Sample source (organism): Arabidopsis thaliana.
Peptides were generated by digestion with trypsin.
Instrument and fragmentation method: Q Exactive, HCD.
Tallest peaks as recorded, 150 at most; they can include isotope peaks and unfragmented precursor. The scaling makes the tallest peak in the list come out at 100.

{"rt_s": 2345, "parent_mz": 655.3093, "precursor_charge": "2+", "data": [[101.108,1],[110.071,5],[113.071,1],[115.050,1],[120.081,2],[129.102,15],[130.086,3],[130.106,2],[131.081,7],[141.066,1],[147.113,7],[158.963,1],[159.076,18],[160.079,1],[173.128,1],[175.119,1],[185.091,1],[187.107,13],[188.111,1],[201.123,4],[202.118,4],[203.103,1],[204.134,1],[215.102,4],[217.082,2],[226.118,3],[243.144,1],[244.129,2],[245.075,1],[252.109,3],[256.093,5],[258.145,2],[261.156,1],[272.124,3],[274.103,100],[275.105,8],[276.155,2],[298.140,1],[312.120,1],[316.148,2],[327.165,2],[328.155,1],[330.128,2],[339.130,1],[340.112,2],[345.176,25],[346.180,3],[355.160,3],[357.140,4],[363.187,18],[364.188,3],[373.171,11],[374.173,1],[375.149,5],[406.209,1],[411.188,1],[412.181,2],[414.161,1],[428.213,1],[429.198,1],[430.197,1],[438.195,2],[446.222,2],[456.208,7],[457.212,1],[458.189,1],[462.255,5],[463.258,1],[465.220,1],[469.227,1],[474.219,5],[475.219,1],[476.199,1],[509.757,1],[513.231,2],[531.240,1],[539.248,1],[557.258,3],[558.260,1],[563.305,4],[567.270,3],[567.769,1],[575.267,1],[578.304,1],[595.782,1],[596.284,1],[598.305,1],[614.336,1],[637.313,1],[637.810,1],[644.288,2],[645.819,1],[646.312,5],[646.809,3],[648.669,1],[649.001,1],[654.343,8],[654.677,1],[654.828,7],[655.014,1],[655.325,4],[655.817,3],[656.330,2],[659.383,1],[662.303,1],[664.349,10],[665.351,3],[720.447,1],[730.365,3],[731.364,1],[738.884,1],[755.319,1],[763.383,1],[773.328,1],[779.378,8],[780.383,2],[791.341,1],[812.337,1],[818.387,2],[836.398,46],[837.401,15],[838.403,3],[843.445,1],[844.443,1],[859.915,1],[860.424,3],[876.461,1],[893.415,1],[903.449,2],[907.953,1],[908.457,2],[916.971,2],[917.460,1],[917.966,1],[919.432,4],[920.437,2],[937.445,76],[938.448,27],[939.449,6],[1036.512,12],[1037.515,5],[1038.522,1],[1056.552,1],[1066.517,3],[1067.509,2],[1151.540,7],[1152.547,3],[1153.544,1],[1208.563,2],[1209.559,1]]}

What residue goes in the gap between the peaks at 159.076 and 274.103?
The peaks are 115.027 apart, matching aspartate (D) with residue mass 115.027.

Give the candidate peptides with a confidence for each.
{"TGDVTGDTTVSEK": "99%"}

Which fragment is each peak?
101.11 is immonium K, 129.10 is y1-18, 130.09 is y1-17, 130.11 is y1-18 isotope, 131.08 is a2, 141.07 is b2-18, 147.11 is y1, 159.08 is b2, 160.08 is b2 isotope, 173.13 is int. VT-28, 185.09 is int. TT-18, 187.11 is int. VS, 188.11 is int. VS isotope, 201.12 is int. VT, 203.10 is int. TT, 215.10 is int. DV, 217.08 is int. DT, 256.09 is b3-18, 258.15 is y2-18, 272.12 is int. GDV, 274.10 is b3, 275.11 is b3 isotope, 276.16 is y2, 298.14 is int. DVT-18, 316.15 is int. DVT, 345.18 is y3-18, 346.18 is y3-18 isotope, 355.16 is b4-18, 363.19 is y3, 364.19 is y3 isotope, 373.17 is b4, 374.17 is b4 isotope, 375.15 is int. TGDT, 446.22 is a5, 456.21 is b5-18, 457.21 is b5-18 isotope, 462.26 is y4, 463.26 is y4 isotope, 469.23 is y9^2+, 474.22 is b5, 475.22 is b5 isotope, 509.76 is y10-18^2+, 513.23 is b6-18, 531.24 is b6, 563.31 is y5, 567.27 is y11-18^2+, 567.77 is y11-18^2+ isotope, 595.78 is y12-18^2+, 596.28 is y12-18^2+ isotope, 664.35 is y6, 665.35 is y6 isotope, 779.38 is y7, 780.38 is y7 isotope, 818.39 is y8-18, 836.40 is y8, 837.40 is y8 isotope, 838.40 is y8 2nd isotope, 919.43 is y9-18, 920.44 is y9-18 isotope, 937.45 is y9, 938.45 is y9 isotope, 939.45 is y9 2nd isotope, 1036.51 is y10, 1037.52 is y10 isotope, 1038.52 is y10 2nd isotope, 1151.54 is y11, 1152.55 is y11 isotope, 1153.54 is y11 2nd isotope, 1208.56 is y12, 1209.56 is y12 isotope

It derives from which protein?
DEK domain-containing chromatin-associated protein 3 (DEK3, Q9SUA1), residues 458 to 470 (shared; other genes: 4).

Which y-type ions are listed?
y1, y2, y3, y4, y5, y6, y7, y8, y9, y10, y11 and y12.

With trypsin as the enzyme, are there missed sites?
No missed sites.